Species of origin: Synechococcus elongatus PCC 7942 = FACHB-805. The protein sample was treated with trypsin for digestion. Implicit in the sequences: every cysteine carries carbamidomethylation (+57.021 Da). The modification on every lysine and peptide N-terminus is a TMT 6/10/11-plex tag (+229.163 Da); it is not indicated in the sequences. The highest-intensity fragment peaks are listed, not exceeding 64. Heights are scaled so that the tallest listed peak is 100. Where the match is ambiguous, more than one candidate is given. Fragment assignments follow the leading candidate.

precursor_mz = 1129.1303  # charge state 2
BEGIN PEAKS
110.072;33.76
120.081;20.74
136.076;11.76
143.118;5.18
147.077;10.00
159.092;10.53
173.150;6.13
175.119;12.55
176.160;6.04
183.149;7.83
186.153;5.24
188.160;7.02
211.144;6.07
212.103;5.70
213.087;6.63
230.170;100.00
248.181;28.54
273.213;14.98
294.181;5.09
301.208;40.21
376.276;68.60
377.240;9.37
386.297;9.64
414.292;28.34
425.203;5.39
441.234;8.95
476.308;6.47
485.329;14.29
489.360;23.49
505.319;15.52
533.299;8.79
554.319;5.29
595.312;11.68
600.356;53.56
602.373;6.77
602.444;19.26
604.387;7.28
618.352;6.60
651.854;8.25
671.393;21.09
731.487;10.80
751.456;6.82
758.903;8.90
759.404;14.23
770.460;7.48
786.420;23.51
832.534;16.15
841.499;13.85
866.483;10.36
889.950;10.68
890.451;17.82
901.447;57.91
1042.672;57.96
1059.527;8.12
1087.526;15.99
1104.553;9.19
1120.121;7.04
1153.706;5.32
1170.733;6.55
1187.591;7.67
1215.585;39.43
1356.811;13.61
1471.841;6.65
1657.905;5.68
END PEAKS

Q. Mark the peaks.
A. imm. W = 159.092, PL-CO internal = 183.149, PL internal = 211.144, tag ion = 230.170, a1 = 273.213, b1 = 301.208, y1 = 376.276, a2 = 386.297, b2 = 414.292, PLTE internal = 441.234, b3 = 485.329, y2 = 489.360, PLTEL internal = 554.319, b4 = 600.356, y3 = 602.444, b5 = 671.393, y4 = 731.487, b6 = 786.420, y5 = 832.534, b7 = 901.447, y7 = 1042.672, a8 = 1059.527, b8 = 1087.526, p-H2O 2+ = 1120.121, y8-NH3 = 1153.706, y8 = 1170.733, a9 = 1187.591, b9 = 1215.585, y9 = 1356.811, y10 = 1471.841, y12 = 1657.905

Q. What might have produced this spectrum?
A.
1. AIADADDWQPLTELLK (99%)

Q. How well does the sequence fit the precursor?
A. Computed m/z 1129.1276, giving +2.3 ppm error.